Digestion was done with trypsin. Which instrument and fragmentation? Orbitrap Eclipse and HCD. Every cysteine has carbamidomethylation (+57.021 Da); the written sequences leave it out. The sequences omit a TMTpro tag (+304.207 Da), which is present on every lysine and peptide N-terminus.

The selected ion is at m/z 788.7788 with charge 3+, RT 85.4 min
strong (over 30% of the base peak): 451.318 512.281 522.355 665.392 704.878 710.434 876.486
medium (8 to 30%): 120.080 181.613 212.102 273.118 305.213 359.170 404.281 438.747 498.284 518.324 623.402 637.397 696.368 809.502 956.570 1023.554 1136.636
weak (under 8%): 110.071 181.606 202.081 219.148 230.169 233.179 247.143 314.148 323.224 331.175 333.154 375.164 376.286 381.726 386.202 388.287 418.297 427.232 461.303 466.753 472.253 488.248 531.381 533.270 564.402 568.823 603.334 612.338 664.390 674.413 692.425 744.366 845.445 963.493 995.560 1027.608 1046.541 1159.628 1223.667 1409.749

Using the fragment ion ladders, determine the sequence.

Given a precursor m/z of 788.7788 and a charge of 3+, the neutral mass equals 2363.315 Da.

Start at 19.018 (water plus a proton) and follow the y series from the C-terminus:
y1 451.318: +432.300 = K(+304.21)
y2 522.355: +71.037 = A
y3 623.402: +101.047 = T
y4 710.434: +87.032 = S
y5 809.502: +99.068 = V
y6 956.570: +147.068 = F
y7 1027.608: +71.038 = A
MH+ minus the last y ion: 1336.71 = a gap (residues unknown)

b series, read from the N-terminus, beginning at a proton (1.007):
b1 404.281: +403.274 = V with the terminal +304.21
b2 461.303: +57.022 = G
b3 518.324: +57.021 = G
b4 665.392: +147.068 = F
b6 876.486: +211.094 = a gap consistent with N + P
b7 1023.554: +147.068 = F
b8 1136.636: +113.082 = L/I
b9 1223.667: +87.031 = S

The complement of y 1027.608 lies 114.05 from b 1223.667: N

From these steps alone: VGGF<gap 211.094>FLSNAFVSTAK. L = Leu or Ile.

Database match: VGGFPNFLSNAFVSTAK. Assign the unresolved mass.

Gap 211.094 -> PN (211.096)
The peptide's calculated mass is 2363.313 Da.

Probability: 0.99
Fragment ions:
b4 665.392
y4 710.434
y1 451.318
b6 876.486
y2 522.355
imm(F) 120.080
b7 1023.554
internal-PN 212.102
y5 809.502
y3 623.402
b1 404.281
b3 518.324
internal-SNA 273.118
a4 637.397
y6 956.570
b8 1136.636
intact tag 305.213
internal-FPN 359.170
a7 995.560
internal-SN 202.081
internal-LSNA 386.202
internal-FV-CO 219.148
b2 461.303
y4-H2O 692.425
a1 376.286
b9 1223.667
internal-PNFL 472.253
internal-NAF 333.154
y7 1027.608
internal-FV 247.143